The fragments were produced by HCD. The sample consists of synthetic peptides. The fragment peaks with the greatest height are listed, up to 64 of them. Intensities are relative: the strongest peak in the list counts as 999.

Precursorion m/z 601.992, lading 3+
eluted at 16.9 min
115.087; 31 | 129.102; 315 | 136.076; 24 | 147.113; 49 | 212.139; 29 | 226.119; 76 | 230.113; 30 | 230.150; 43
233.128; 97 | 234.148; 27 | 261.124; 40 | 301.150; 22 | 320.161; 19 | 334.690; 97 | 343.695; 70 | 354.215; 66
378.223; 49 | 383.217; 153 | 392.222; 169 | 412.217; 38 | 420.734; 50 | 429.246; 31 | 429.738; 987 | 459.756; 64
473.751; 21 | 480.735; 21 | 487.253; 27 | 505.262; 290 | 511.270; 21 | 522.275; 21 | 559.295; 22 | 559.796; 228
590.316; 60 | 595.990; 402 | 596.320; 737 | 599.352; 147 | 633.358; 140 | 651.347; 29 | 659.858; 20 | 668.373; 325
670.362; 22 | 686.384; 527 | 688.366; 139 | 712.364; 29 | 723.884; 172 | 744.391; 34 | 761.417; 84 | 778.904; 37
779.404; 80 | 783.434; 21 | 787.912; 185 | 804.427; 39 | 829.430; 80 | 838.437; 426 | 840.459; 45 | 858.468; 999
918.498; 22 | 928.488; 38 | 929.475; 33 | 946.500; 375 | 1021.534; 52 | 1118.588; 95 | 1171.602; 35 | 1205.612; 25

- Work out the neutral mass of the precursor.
  1802.954 Da, calculated as (m/z − 1.00728) × 3.

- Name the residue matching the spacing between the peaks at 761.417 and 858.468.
  Here the gap is 97.051, a match for proline (P) with its residue mass of 97.053.

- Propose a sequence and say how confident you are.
  KTQAGLSPYPQKPSSSK (confidence 99%)

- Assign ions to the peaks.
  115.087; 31 [?] | 129.102; 315 [y1-H2O] | 136.076; 24 [imm Y] | 147.113; 49 [y1] | 212.139; 29 [b2-H2O] | 226.119; 76 [int. PQ] | 230.113; 30 [int. TQ] | 230.150; 43 [b2]
233.128; 97 [int. PY-CO] | 234.148; 27 [y2] | 261.124; 40 [int. PY] | 301.150; 22 [int. TQA] | 320.161; 19 [?] | 334.690; 97 [b7-H2O++] | 343.695; 70 [b7++] | 354.215; 66 [int. PQK]
378.223; 49 [?] | 383.217; 153 [b8-H2O++] | 392.222; 169 [b8++] | 412.217; 38 [b4-NH3] | 420.734; 50 [y8-H2O++] | 429.246; 31 [b4] | 429.738; 987 [y8++] | 459.756; 64 [?]
473.751; 21 [b9++] | 480.735; 21 [?] | 487.253; 27 [y5-H2O] | 505.262; 290 [y5] | 511.270; 21 [y9++] | 522.275; 21 [b10++] | 559.295; 22 [y16+++] | 559.796; 228 [y10++]
590.316; 60 [?] | 595.990; 402 [p-H2O+++] | 596.320; 737 [p-NH3+++] | 599.352; 147 [b6] | 633.358; 140 [y6] | 651.347; 29 [y12-NH3++] | 659.858; 20 [y12++] | 668.373; 325 [b7-H2O]
670.362; 22 [?] | 686.384; 527 [b7] | 688.366; 139 [y13++] | 712.364; 29 [?] | 723.884; 172 [y14++] | 744.391; 34 [y7-NH3] | 761.417; 84 [y7] | 778.904; 37 [y15-H2O++]
779.404; 80 [y15-NH3++] | 783.434; 21 [b8] | 787.912; 185 [y15++] | 804.427; 39 [?] | 829.430; 80 [b16++] | 838.437; 426 [y16++] | 840.459; 45 [y8-H2O] | 858.468; 999 [y8]
918.498; 22 [?] | 928.488; 38 [b9-H2O] | 929.475; 33 [b9-NH3] | 946.500; 375 [b9] | 1021.534; 52 [y9] | 1118.588; 95 [y10] | 1171.602; 35 [b11] | 1205.612; 25 [y11]